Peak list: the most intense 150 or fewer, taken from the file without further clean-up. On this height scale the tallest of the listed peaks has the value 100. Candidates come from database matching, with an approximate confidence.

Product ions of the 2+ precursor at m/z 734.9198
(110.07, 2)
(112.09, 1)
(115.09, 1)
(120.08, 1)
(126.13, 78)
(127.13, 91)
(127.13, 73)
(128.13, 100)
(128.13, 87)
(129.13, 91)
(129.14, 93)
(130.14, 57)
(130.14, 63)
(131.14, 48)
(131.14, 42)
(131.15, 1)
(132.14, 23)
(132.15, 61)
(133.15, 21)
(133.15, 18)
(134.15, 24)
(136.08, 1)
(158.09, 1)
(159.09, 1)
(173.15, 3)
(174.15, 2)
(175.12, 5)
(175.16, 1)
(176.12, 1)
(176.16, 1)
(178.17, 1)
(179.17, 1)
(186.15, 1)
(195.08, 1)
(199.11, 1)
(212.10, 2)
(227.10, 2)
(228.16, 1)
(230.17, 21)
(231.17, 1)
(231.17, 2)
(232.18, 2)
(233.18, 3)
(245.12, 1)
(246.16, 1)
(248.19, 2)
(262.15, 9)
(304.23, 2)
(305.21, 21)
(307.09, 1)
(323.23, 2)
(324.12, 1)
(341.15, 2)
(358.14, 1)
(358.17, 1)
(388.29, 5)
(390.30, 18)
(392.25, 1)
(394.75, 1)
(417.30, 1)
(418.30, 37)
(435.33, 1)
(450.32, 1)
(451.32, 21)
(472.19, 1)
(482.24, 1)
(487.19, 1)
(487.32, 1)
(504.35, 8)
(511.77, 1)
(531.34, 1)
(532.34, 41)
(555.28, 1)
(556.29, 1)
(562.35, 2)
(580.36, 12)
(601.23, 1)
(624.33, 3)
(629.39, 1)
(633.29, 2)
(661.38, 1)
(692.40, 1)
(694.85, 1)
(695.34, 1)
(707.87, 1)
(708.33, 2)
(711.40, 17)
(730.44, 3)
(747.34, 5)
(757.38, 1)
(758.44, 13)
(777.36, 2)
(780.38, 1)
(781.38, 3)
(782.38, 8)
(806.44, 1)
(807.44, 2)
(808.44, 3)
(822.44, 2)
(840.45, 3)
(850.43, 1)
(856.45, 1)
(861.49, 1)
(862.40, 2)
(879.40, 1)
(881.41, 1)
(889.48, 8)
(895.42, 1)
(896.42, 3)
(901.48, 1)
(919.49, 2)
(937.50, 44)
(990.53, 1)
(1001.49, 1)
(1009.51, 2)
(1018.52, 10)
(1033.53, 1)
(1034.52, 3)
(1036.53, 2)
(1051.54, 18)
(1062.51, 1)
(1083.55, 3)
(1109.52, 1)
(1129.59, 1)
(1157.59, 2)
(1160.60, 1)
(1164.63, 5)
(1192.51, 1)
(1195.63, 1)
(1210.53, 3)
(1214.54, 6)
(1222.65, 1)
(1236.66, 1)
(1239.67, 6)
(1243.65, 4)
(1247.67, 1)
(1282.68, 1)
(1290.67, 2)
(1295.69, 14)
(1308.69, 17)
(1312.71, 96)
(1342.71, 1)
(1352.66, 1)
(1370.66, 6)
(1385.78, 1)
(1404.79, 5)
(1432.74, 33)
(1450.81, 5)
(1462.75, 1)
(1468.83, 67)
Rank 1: [+304.2071]-LNPEMEK[+304.2071]
Certainty: secure
Alternatives: none
Modifications: a TMTpro tag on the N-terminus and a TMTpro tag on K7
Molecular formula: C52[13C]14H111N11[15N]4O19S
Matched intensity: 79%
Bond coverage: 6 of 6
Organism: Python bivittatus
Order not fixed by the main ion series: none
Ion assignments: 126.13 = tag reporter; 127.13 = tag reporter; 127.13 = tag reporter; 128.13 = tag reporter; 128.13 = tag reporter; 129.13 = tag reporter; 129.14 = tag reporter; 130.14 = tag reporter; 130.14 = tag reporter; 131.14 = tag reporter; 131.14 = tag reporter; 131.15 = tag reporter; 132.14 = tag reporter; 132.15 = tag reporter; 133.15 = tag reporter; 133.15 = tag reporter; 134.15 = tag reporter; 305.21 = cleaved tag; 341.15 = NPE internal; 358.14 = PEM internal; 390.30 = a1; 418.30 = b1; 451.32 = y1; 472.19 = NPEM internal; 487.19 = PEME internal; 504.35 = a2; 532.34 = b2; 562.35 = y2-H2O; 580.36 = y2; 629.39 = b3; 711.40 = y3; 730.44 = a4; 758.44 = b4; 822.44 = y4-H2O; 840.45 = y4; 861.49 = a5; 889.48 = b5; 919.49 = y5-H2O; 937.50 = y5; 990.53 = a6; 1001.49 = b6-NH3; 1018.52 = b6; 1033.53 = y6-H2O; 1034.52 = y6-NH3; 1051.54 = y6; 1468.83 = precursor

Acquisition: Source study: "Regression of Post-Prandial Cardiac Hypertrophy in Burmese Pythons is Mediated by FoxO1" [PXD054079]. Sampled organism(s): Python bivittatus. Sample details: material: heart ventricle tissue; mixed: pooled feeding timepoints (TMT multiplex). Digested with trypsin. Acquisition instrument: Q Exactive HF-X. Where isotope peaks gave a fragment's charge, it was converted to its singly charged m/z.